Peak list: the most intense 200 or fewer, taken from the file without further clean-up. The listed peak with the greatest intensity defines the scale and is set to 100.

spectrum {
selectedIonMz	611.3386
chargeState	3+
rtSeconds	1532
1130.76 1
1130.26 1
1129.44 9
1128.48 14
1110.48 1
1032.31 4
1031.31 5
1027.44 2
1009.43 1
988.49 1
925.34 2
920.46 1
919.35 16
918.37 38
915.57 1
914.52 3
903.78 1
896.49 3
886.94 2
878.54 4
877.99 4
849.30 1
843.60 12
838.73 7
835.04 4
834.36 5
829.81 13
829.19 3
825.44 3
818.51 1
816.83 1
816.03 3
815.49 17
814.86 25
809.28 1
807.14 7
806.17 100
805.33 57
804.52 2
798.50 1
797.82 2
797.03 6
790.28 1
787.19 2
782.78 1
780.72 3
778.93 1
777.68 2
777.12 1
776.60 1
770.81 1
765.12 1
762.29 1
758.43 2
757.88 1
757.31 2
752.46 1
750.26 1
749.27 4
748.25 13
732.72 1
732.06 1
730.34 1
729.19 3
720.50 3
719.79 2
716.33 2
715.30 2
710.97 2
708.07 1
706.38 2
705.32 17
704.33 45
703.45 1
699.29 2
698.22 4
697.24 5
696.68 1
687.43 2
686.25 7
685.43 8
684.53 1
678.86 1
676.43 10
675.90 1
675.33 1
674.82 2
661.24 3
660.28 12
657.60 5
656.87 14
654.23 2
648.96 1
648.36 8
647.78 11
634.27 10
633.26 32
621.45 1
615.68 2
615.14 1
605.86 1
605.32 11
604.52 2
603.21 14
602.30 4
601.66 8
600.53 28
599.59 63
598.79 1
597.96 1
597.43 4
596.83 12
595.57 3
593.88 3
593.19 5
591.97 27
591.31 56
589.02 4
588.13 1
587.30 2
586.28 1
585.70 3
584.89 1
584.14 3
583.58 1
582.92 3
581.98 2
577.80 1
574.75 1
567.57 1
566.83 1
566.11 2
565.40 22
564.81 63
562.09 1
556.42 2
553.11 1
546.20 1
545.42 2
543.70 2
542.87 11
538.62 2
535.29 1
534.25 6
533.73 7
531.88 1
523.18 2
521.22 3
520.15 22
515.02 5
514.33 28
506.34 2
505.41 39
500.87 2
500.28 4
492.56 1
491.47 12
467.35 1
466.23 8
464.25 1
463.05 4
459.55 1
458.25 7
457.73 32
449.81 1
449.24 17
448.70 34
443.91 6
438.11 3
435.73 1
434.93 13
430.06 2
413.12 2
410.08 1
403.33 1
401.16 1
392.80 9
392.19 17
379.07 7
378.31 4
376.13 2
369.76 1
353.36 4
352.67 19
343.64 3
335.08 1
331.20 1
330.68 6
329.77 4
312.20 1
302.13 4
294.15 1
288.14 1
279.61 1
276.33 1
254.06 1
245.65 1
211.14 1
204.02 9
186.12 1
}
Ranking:
1. RPVLHTPIIGDLGSGDGK (very strong)
Elemental formula: C80H134N24O25; Mass error: -0.7 ppm; Bond coverage: 11 of 17; Protein's organism: Halobacterium salinarum
Ion assignments:
mz,ion
204.02,y_2
463.05,y_5
520.15,y_6
633.26,y_7
748.25,y_8
805.33,y_9
918.37,y_10
1128.48,y_12
564.81,y_12 2+
466.23,b_4
603.21,b_5
704.33,b_6
352.67,b_6 2+
914.52,b_8
457.73,b_8 2+
514.33,b_9 2+
542.87,b_10 2+
656.87,b_12 2+
685.43,b_13 2+
814.86,b_16 2+
843.60,b_17 2+
449.24,b_4-NH3
896.49,b_8-H2O
591.31,b_11-H2O 2+
647.78,b_12-H2O 2+
505.41,b_15 3+ or b_9-H2O 2+
676.43,b_13-H2O 2+ or a_6
605.32,precursor-H2O 3+
464.25,y_5 isotope
467.35,b_4 isotope
521.22,y_6 isotope
634.27,y_7 isotope
705.32,b_6 isotope
749.27,y_8 isotope
915.57,b_8 isotope
919.35,y_10 isotope
1129.44,y_12 isotope

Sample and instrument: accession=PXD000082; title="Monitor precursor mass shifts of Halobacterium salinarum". Species in the dataset: Halobacterium salinarum and Homo sapiens. Sample details: strain: NRC-1; material: gas vesicle-depleted cell lysate; medium: complex Halobacterium medium with trace metals (CM+). The proteins were cleaved with trypsin. Tandem mass spectra were obtained on LTQ Orbitrap by means of CID fragmentation. Fragment masses are of low resolution, good to about 0.5 m/z.